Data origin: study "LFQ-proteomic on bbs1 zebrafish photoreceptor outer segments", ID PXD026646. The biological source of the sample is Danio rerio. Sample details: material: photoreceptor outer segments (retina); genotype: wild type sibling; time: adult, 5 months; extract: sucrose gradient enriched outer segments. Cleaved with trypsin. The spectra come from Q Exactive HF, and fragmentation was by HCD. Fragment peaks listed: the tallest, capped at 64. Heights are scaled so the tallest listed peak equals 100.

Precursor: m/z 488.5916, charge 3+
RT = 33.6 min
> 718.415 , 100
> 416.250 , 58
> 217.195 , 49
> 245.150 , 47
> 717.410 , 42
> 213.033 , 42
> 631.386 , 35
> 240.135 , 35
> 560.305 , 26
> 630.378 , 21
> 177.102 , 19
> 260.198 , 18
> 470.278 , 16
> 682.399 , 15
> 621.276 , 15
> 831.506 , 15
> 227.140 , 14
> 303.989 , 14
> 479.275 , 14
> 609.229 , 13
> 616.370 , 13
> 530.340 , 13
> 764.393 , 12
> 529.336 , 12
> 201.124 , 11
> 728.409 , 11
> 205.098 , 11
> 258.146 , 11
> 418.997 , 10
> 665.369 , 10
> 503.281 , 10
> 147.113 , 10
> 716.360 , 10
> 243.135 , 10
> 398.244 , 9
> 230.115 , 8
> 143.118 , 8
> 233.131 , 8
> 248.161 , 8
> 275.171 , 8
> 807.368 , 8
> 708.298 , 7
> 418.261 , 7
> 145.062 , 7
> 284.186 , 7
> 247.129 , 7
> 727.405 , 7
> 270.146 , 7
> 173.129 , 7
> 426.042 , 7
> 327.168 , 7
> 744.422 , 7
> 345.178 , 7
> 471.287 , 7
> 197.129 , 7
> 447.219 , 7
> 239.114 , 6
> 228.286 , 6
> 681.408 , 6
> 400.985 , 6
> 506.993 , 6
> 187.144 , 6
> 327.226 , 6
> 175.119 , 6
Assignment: HTPGGGNVQILDQK, strong, 90%
Molecular formula: C62H102N20O21
Calculated mass: 1462.7528 Da
Mass error: +0.1 ppm
Share of listed intensity explained: 10%
Cleavages seen: 8 of 13
Organism: Danio rerio
Order not fixed by the main ion series: H1-T2, P3-G6, L11-D12
Fragment ions: b7 621.276; y8^2 479.275; y5 616.370; y2-17 258.146; y4 503.281; y1 147.113; y2 275.171; y6-17 727.405; y6 744.422; b2 239.114